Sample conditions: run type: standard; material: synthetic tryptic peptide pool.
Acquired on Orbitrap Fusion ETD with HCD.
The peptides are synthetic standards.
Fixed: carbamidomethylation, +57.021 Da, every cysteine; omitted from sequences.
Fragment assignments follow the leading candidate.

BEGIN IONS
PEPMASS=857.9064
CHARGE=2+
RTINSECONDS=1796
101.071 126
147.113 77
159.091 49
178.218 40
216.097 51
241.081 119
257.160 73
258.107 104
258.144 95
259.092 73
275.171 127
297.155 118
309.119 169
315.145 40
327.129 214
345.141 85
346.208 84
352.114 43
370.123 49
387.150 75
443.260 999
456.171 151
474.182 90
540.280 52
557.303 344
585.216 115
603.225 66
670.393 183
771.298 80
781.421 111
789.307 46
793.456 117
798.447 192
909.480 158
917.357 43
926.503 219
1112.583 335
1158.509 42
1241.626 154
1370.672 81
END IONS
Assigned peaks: y1 at 147.113 | y2 at 275.171 | y3 at 346.208 | y4 at 443.260 | y5 at 557.303 | y6 at 670.393 | y7 at 798.447 | y8 at 926.503 | y9 at 1112.583 | y10 at 1241.626 | y11 at 1370.672 | b3 at 345.141 | b4 at 474.182 | b5 at 603.225 | b6 at 789.307 | b7 at 917.357 | b9 at 1158.509 | y2-H2O at 257.160 | y2-NH3 at 258.144 | y5-NH3 at 540.280 | y7-NH3 at 781.421 | y8-NH3 at 909.480 | b3-H2O at 327.129 | b4-H2O at 456.171 | b5-H2O at 585.216 | b6-H2O at 771.298 | int SQ at 216.097 | int EE-H2O at 241.081 | int QE at 258.107 | int EE at 259.092 | int PAQ at 297.155 | int WQ at 315.145 | int QEE at 387.150 | Q immonium at 101.071 | W immonium at 159.091
Call: ESQEEWQQLNPAQK (0.99)
PTMs: none; Chemical formula: C73H111N21O27; Mass error: +1.4 ppm; Matched intensity: 92%; Backbone bonds with an ion: 11 of 13; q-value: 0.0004; Observed mass: 1713.798 Da; Order not shown by the fragments: E1-Q3